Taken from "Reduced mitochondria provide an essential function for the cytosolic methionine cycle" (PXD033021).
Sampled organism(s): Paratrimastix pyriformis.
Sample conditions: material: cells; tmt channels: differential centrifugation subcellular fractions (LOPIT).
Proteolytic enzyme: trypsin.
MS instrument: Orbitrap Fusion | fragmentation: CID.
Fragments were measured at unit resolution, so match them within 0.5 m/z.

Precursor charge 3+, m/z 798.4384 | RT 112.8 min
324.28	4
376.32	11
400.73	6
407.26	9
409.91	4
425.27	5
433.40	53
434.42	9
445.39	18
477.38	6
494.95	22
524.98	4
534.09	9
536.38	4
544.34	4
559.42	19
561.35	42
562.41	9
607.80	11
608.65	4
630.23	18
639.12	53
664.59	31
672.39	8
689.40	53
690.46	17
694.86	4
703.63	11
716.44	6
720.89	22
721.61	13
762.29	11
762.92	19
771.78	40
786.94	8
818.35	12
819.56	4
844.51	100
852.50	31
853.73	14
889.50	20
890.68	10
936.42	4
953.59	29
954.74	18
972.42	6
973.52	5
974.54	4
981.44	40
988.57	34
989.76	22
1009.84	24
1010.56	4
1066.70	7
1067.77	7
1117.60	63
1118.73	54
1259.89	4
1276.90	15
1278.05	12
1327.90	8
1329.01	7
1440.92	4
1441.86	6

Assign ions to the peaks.
b9+ = 1117.60 | b9+ isotope = 1118.73 | y2+ = 433.40 | y9++ = 639.12 | y4+ = 689.40 | y3+ = 561.35 | b13++ = 771.78 | b16++ = 981.44 | b8+ = 988.57 | y5+ = 852.50 | b11++ = 664.59 | y6+ = 953.59 | b17++ = 1009.84 | b12++ = 720.89 | b8++ = 494.95 | b7+ = 889.50 | b9++ = 559.42 | y6+ isotope = 954.74 | b7++ = 445.39 | y4+ isotope = 690.46 | y9+ = 1276.90 | y9+ isotope = 1278.05 | b6+ = 818.35 | y1+ = 376.32 | y10++ = 703.63 | b10++ = 607.80 | b7+ isotope = 890.68 | y2+ isotope = 434.42 | y7++ = 534.09 | y3+ isotope = 562.41 | y4-NH3+ = 672.39 | b11+ = 1327.90 | y7+ = 1066.70 | b11+ isotope = 1329.01 | y6++ = 477.38 | b12+ = 1440.92 | y3-NH3+ = 544.34

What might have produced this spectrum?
{"[TMT6plex]-ADETTAAVEPILTYQQGK[TMT6plex]": 0.99}

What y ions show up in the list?
y1, y2, y3, y4, y5, y6, y7, y9 and y10.

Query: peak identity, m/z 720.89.
m/z: 720.89 | Ion: b12++ | Description: the first 12 residues (ADETTAAVEPIL), charge 2+

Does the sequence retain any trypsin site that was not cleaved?
Missed sites: 0.